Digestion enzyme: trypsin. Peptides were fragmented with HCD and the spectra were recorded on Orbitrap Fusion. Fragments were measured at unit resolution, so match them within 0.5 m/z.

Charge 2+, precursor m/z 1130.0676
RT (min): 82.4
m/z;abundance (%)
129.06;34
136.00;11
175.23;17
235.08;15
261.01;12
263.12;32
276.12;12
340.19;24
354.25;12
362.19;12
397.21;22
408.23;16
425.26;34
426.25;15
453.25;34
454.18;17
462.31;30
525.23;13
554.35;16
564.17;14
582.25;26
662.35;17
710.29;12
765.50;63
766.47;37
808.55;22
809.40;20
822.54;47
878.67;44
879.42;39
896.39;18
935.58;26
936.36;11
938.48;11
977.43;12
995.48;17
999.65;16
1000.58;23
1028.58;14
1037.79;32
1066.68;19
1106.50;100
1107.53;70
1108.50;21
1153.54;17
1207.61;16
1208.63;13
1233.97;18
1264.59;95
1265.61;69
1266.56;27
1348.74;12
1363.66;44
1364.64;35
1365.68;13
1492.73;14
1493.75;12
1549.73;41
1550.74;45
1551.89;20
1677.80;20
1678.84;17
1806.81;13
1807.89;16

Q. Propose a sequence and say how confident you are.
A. AGGPGLEQGEVGTPAEFSIWTR
Confidence in the match: fairly high, 90%
Other possibilities: none close

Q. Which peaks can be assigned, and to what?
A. 129.06 (b2) | 175.23 (y1) | 276.12 (y2) | 340.19 (b5) | 425.26 (a6) | 453.25 (b6) | 462.31 (y3) | 554.35 (a7) | 564.17 (b7-H2O) | 582.25 (b7) | 662.35 (y5) | 710.29 (b8) | 809.40 (y6) | 879.42 (b10-NH3) | 896.39 (b10) | 938.48 (y7) | 977.43 (b11-H2O) | 995.48 (b11) | 1028.58 (y19-H2O++) | 1037.79 (y19++) | 1106.50 (y9) | 1107.53 (y9 iso1) | 1153.54 (b13) | 1207.61 (y10) | 1208.63 (y10 iso1) | 1264.59 (y11) | 1265.61 (y11 iso1) | 1363.66 (y12) | 1364.64 (y12 iso1) | 1492.73 (y13) | 1493.75 (y13 iso1) | 1549.73 (y14) | 1550.74 (y14 iso1) | 1677.80 (y15) | 1678.84 (y15 iso1) | 1806.81 (y16) | 1807.89 (y16 iso1)

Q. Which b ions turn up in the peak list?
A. b2, b5, b6, b7, b8, b10, b11 and b13.

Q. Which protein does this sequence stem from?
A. Filamin-A isoform X1 (LOC108704467, A0A8J1LHR3), residues 2240 to 2261.

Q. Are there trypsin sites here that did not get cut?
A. It has none.